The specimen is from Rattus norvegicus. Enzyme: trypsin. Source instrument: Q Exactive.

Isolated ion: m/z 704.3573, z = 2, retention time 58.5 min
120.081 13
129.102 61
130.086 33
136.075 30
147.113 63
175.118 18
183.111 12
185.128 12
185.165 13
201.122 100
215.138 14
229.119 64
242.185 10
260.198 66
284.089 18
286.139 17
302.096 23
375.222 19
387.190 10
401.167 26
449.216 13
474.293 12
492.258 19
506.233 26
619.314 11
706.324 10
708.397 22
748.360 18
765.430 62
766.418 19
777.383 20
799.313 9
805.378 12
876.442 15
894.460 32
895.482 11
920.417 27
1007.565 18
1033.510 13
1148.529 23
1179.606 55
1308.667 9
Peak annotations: 129.10 (y1-H2O) | 130.09 (y1-NH3) | 147.11 (y1) | 201.12 (a2) | 229.12 (b2) | 242.19 (y2-H2O) | 260.20 (y2) | 286.14 (b3) | 375.22 (y3) | 401.17 (b4) | 449.22 (internal-PHVD) | 474.29 (y4) | 708.40 (y6) | 765.43 (y7) | 876.44 (y8-H2O) | 894.46 (y8) | 1007.57 (y9) | 1033.51 (b10) | 1148.53 (b11) | 1179.61 (y11) | 1308.67 (y12)
Possible identities:
1) VEGDLEGPHVDIK, probability 0.99
Modifications: none
Chemical formula: C61H98N16O22
Mass error: -2.9 ppm
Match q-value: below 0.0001
Observed mass: 1406.700 Da
Residues the ladder does not order: P8-H9